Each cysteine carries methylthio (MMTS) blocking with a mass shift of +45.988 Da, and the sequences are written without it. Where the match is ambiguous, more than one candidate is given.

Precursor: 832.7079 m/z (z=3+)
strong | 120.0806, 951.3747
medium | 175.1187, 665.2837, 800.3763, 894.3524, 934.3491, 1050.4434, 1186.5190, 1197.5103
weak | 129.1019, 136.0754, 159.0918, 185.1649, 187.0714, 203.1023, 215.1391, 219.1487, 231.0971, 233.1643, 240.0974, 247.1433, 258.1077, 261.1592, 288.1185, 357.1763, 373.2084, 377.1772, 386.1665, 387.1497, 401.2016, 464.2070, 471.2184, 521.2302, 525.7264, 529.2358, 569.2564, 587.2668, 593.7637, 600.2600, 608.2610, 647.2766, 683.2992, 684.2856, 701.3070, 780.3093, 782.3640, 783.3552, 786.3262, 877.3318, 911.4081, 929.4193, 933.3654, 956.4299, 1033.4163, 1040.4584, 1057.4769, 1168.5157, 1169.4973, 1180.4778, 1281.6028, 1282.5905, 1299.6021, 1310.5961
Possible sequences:
#1 TEGLGENVEQELFVGNDGSGSSDR (secure, 99%)
Calculated mass: 2495.1048 Da | Error: -1.2 ppm | Bonds covered: 20 of 23 | Protein: RRM domain-containing protein (AXG93_203s1170, A0A176VK52) | Residues: 135-158 | Precursor neutral mass: 2495.102 Da
Annotation: 120.0806: F immonium; 175.1187: y1; 187.0714: int EG; 203.1023: a2; 219.1487: int FV-CO; 231.0971: b2; 233.1643: int LF-CO; 240.0974: int EQ-H2O; 247.1433: int FV; 258.1077: int EQ; 261.1592: int LF; 288.1185: b3; 357.1763: int VEQ; 373.2084: a4; 377.1772: y3; 386.1665: int VGND; 387.1497: int EQE; 401.2016: b4; 464.2070: y4; 471.2184: int NVEQ; 521.2302: y5; 525.7264: y11 2+; 569.2564: b6-H2O; 587.2668: b6; 608.2610: y6; 647.2766: y7-H2O; 665.2837: y7; 683.2992: b7-H2O; 684.2856: b7-NH3; 701.3070: b7; 780.3093: y8; 782.3640: b8-H2O; 783.3552: b8-NH3; 800.3763: b8; 877.3318: y9-NH3; 894.3524: y9; 911.4081: b9-H2O; 929.4193: b9; 933.3654: y10-H2O; 934.3491: y10-NH3; 951.3747: y10; 1033.4163: y11-NH3; 1040.4584: b10-NH3; 1050.4434: y11; 1057.4769: b10; 1168.5157: b11-H2O; 1169.4973: b11-NH3; 1180.4778: y12-NH3; 1186.5190: b11; 1197.5103: y12; 1281.6028: b12-H2O; 1299.6021: b12; 1310.5961: y13

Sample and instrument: Sample organism: Marchantia polymorpha. Cleavage enzyme: trypsin. MS2 spectra: HCD, acquired on Orbitrap Exploris 480.